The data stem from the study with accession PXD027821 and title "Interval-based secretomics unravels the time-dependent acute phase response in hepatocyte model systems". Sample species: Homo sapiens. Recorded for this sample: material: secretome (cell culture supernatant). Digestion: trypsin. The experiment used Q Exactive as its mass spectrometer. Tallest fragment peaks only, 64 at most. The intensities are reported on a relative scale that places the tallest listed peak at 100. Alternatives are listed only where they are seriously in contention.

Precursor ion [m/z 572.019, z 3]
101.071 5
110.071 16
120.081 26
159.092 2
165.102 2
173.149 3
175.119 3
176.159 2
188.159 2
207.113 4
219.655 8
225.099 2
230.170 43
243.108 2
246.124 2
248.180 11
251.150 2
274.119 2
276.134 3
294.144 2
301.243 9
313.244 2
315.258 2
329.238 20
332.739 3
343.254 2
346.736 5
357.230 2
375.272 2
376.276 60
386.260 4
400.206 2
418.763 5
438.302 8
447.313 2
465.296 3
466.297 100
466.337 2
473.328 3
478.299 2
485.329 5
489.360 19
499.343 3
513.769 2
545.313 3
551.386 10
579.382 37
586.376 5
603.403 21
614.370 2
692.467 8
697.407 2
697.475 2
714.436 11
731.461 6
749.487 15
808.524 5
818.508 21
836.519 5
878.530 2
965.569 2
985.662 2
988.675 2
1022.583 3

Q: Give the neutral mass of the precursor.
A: First m/z − 1.00728, then × 3: 1713.035 Da.

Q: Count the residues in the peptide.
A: The peptide is 11 residues long.

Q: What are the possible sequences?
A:
#1 [+229.1629]-VHILGSFQNIK[+229.1629] - 99%

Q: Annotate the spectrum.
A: 376.276: y1; 489.360: y2; 603.403: y3; 731.461: y4; 878.530: y5; 965.569: y6; 1022.583: y7; 329.238: b1; 466.297: b2; 579.382: b3; 692.467: b4; 346.736: b4²⁺; 749.487: b5; 836.519: b6; 418.763: b6²⁺; 586.376: y3-NH3; 714.436: y4-NH3; 818.508: b6-H2O; 301.243: a1; 438.302: a2; 551.386: a3; 808.524: a6; 243.108: int(QN); 251.150: int(HI); 276.134: int(FQ); 101.071: imm Q; 110.071: imm H; 120.081: imm F; 230.170: tag ion

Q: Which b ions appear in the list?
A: b1, b2, b3, b4, b5 and b6.

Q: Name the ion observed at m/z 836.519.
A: The ion at m/z 836.519 is b6, corresponding to the first 6 residues (VHILGS), charge 1+.

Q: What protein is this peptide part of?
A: RNA-binding protein PNO1 (PNO1, Q9NRX1), residues 209 to 219.

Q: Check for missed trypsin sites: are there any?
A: Missed cleavages: none.